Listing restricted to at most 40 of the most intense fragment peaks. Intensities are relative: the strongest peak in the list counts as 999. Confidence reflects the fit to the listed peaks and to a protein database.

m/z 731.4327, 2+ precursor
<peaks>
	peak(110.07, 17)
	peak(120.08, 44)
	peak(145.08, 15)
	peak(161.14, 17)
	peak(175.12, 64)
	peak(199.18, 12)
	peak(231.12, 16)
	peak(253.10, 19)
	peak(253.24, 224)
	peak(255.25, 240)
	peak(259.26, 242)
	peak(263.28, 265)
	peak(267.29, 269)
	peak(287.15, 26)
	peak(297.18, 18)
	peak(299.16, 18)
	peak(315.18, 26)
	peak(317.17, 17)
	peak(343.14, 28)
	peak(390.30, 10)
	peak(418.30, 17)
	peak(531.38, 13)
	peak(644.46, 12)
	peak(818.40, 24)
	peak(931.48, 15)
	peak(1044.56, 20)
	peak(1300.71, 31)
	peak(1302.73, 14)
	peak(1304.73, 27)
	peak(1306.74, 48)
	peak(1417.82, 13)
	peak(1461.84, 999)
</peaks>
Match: (tmtpro)-ILIGNEELTR
Estimated confidence: good, 90%
Other contenders: none
Modified residues: a TMTpro tag on the N-terminus; Error: -1.0 ppm; Explained intensity: 6%; Bonds covered: 4 of 9; Measured neutral mass: 1460.851 Da; Residues the ladder does not order: G4-T9
Peak identities: y1 = 175.12; a1 = 390.30; b1 = 418.30; b2 = 531.38; b3 = 644.46; y7 = 818.40; y8 = 931.48; y9 = 1044.56

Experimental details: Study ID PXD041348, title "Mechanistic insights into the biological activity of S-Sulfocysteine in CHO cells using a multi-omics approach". Sample from Cricetulus griseus. Experimental condition: run type: fraction series; strain: CHO-K1 GS; material: cells; extract: tryptic peptides, high pH reversed-phase fraction; fraction: fraction 3. Enzymatic digestion was performed using trypsin. Instrument for these spectra: timsTOF Pro.